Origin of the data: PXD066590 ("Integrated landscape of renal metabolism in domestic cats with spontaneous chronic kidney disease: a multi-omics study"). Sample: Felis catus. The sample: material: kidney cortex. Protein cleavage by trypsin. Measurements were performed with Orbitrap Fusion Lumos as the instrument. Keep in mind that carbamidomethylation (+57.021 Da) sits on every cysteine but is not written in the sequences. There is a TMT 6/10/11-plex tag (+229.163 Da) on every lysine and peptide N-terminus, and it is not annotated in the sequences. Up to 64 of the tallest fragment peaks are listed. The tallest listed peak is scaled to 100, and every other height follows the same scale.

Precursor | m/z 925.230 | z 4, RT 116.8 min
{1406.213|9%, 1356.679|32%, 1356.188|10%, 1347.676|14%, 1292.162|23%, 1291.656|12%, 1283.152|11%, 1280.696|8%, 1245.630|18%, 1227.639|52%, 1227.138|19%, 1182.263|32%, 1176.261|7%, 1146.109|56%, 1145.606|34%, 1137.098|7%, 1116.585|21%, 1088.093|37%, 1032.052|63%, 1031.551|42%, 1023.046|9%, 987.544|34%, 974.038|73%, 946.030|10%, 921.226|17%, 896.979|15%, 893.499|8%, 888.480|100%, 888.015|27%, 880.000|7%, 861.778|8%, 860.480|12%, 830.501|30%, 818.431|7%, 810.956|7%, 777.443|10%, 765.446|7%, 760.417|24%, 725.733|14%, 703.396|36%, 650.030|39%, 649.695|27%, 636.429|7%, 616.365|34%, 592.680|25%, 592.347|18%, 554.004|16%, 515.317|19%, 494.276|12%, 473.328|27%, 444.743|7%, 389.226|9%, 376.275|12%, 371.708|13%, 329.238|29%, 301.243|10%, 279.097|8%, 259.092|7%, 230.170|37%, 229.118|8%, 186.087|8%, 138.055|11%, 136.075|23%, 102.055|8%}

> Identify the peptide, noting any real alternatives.
VWTSGQVEEYDLDGDDINSRVEMKPK - confident, 99%

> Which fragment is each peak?
102.055 [Imm-E], 136.075 [Imm-Y], 186.087 [int GQ], 229.118 [int VE], 230.170 [tag ion], 259.092 [int EE], 279.097 [int YD], 301.243 [a1], 329.238 [b1], 376.275 [y1], 473.328 [y2], 515.317 [b2], 554.004 [y10³⁺], 592.347 [y11³⁺], 592.680 [y11³⁺+i], 616.365 [b3], 649.695 [y13³⁺], 650.030 [y13³⁺+i], 703.396 [b4], 725.733 [y15³⁺], 760.417 [b5], 765.446 [y9-NH3²⁺], 818.431 [y17³⁺], 830.501 [y10²⁺], 860.480 [a6], 888.015 [y11²⁺], 888.480 [b6], 974.038 [y13²⁺], 987.544 [b7], 1023.046 [y14-NH3²⁺], 1031.551 [y14²⁺], 1032.052 [y14²⁺+i], 1088.093 [y15²⁺], 1116.585 [b8], 1137.098 [y16-NH3²⁺], 1145.606 [y16²⁺], 1146.109 [y16²⁺+i], 1227.138 [y17²⁺], 1227.639 [y17²⁺+i], 1245.630 [b9], 1283.152 [y18-NH3²⁺], 1291.656 [y18²⁺], 1292.162 [y18²⁺+i], 1347.676 [y19-NH3²⁺], 1356.188 [y19²⁺]

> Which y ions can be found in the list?
y1, y2, y10, y11, y13, y14, y15, y16, y17, y18 and y19.

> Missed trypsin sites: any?
Count: 1. Location: after R20.

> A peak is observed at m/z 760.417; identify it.
The annotation at m/z 760.417 is b5, which stands for the first 5 residues (VWTSG), charge 1+.

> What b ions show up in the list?
b1, b2, b3, b4, b5, b6, b7, b8 and b9.